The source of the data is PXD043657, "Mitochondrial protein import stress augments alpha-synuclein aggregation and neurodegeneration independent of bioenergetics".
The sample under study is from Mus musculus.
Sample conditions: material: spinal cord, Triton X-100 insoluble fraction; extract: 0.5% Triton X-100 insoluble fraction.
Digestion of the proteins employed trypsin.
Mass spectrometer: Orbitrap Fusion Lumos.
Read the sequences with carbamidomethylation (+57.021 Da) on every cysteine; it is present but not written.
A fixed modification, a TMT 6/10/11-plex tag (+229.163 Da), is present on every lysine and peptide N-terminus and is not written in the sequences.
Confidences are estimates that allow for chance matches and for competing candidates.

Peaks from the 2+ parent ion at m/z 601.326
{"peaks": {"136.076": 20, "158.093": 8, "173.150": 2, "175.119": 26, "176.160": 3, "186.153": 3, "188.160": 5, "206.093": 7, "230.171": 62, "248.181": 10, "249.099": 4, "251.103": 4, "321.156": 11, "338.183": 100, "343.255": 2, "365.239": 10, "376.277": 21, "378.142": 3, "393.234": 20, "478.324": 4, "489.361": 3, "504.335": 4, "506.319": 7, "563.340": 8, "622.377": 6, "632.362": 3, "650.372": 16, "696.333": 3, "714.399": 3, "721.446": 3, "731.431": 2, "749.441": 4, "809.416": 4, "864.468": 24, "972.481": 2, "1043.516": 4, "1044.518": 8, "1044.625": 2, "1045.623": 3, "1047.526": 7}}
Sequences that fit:
1. YLGSVDYR	near certain, 99%
Monoisotopic mass: 1200.6342 Da
Intensity explained: 77%
Cleavages seen: 7 of 7
Protein's organism: Mus musculus
Order not shown by the fragments: none
Interpreted peaks:
| m/z | ion |
|---|---|
| 175.119 | y1 |
| 338.183 | y2 |
| 696.333 | y6 |
| 809.416 | y7 |
| 393.234 | b1 |
| 506.319 | b2 |
| 563.340 | b3 |
| 650.372 | b4 |
| 749.441 | b5 |
| 864.468 | b6 |
| 158.093 | y1-NH3 |
| 321.156 | y2-NH3 |
| 632.362 | b4-H2O |
| 731.431 | b5-H2O |
| 365.239 | a1 |
| 478.324 | a2 |
| 622.377 | a4 |
| 721.446 | a5 |
| 136.076 | imm Y |
| 230.171 | cleaved tag |